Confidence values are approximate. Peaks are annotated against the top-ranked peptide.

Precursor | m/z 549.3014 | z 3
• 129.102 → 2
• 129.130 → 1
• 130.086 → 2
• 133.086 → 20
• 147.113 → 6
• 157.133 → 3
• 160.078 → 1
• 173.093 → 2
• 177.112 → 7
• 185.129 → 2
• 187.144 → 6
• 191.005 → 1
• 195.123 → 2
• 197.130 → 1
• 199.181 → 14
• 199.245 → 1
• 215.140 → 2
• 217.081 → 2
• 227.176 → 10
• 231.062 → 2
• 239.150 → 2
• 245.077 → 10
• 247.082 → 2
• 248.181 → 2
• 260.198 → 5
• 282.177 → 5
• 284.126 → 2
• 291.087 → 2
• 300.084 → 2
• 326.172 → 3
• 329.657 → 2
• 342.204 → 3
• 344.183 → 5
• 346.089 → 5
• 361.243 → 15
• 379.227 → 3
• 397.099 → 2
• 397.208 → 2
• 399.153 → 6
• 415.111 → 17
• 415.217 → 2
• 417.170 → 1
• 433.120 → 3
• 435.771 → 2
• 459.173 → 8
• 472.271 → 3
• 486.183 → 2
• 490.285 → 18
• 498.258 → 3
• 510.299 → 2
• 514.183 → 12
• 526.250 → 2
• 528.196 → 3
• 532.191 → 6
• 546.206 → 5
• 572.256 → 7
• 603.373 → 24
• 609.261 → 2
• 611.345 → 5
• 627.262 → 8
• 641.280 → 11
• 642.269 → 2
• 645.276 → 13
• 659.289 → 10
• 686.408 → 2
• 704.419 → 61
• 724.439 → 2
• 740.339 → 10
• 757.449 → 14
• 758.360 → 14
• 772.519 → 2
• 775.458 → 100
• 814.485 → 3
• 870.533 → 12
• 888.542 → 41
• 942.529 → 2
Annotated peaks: y1 at 147.113 | y2 at 260.198 | y3 at 361.243 | y4 at 490.285 | y5 at 603.373 | y6 at 704.419 | y7 at 775.458 | y8 at 888.542 | b2 at 227.176 | b3 at 342.204 | b5 at 572.256 | b6 at 659.289 | b7 at 758.360 | y1-H2O at 129.102 | y1-NH3 at 130.086 | y6-H2O at 686.408 | y7-H2O at 757.449 | y7-H2O++ at 379.227 | y8-H2O at 870.533 | y8-H2O++ at 435.771 | b6-H2O at 641.280 | b7-H2O at 740.339 | a2 at 199.181 | int(IA-CO) at 157.133 | int(AT) at 173.093 | int(IA) at 185.129 | int(TL-CO) at 187.144 | int(TL-H2O) at 197.130 | int(TL) at 215.140 | int(DD) at 231.062 | int(TLE-H2O) at 326.172 | int(TLE) at 344.183 | int(DDD) at 346.089 | int(DSVI) at 415.217 | int(DDDS) at 433.120 | int(LDDD) at 459.173
Top hit: ILDDDSVIATLETLK (very strong, 99%)
Mods: none; Theoretical neutral mass: 1644.8822 Da; Bond coverage: 12 of 14; Precursor neutral mass: 1644.882 Da; Stretches of unproven order: none

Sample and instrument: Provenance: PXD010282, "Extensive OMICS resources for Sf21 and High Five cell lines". Species in the dataset: Spodoptera frugiperda and Trichoplusia ni. Experimental condition: strain: High Five; material: cells; extract: tryptic peptides, high pH reversed-phase prefractionated; method: MaxQuant Andromeda peak list, HCD FTMS. Peptides were generated by digestion with trypsin. Peaks come from MaxQuant's processed lists, in which most multiply charged fragments are given as 1+.